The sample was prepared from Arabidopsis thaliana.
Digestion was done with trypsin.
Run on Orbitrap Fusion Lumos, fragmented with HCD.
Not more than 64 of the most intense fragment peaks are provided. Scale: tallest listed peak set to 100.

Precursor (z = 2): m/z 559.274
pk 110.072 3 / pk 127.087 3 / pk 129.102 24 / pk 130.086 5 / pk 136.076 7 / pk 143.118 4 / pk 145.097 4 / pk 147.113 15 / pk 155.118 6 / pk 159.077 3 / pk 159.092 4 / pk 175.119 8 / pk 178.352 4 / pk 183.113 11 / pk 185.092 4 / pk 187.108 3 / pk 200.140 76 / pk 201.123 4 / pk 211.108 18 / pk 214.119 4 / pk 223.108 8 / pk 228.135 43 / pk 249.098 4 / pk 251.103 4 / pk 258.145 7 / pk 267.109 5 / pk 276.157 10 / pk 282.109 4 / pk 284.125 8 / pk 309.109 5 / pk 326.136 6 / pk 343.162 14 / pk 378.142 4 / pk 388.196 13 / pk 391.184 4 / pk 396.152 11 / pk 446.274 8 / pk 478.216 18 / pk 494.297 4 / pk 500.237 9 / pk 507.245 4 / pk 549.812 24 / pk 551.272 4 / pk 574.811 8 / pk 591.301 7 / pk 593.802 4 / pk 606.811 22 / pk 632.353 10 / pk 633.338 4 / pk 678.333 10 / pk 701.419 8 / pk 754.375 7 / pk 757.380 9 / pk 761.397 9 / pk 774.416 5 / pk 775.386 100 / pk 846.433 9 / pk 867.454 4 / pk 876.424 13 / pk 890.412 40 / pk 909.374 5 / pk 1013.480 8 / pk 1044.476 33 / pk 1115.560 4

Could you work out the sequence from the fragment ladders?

Charge 2+ and m/z 559.274 put the neutral mass of the precursor at 1116.533 Da.

y series, reading in from the C-terminus, initial value water plus a proton (19.018):
y1 147.113: +128.095 = K
y2 276.157: +129.044 = E
y3 391.184: +115.027 = D
y4 478.216: +87.032 = S
y5 591.301: +113.085 = L/I
y6 678.333: +87.032 = S
y7 775.386: +97.053 = P
y8 890.412: +115.026 = D
Gap between the last y ion and the whole peptide (MH+): 227.13 = a mass that would fit A + R, or L/I + N, or Q + V

b-ion ladder, read starting at the N-terminus, from a single proton (1.007):
b2 228.135: +227.128 = a mass that would fit A + R, or L/I + N, or Q + V
b3 343.162: +115.027 = D

Together the steps give [gap 227.128]DPSLSDEK, with each open stretch written as its mass. L stands for leucine or isoleucine, which have the same mass.

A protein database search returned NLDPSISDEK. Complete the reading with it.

227.128: NL, 227.127 by calculation
Whole peptide: calculated 1116.530 Da, measured 1116.533.

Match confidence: 99%
Peak labels:
129.102 y1-H2O
130.086 y1-NH3
147.113 y1
183.113 SI-H2O internal
185.092 PS internal
200.140 a2
201.123 SI internal
211.108 b2-NH3
228.135 b2
258.145 y2-H2O
276.157 y2
326.136 b3-NH3
343.162 b3
388.196 y7++
391.184 y3
478.216 y4
500.237 PSISD internal
591.301 y5
678.333 y6
757.380 y7-H2O
775.386 y7
890.412 y8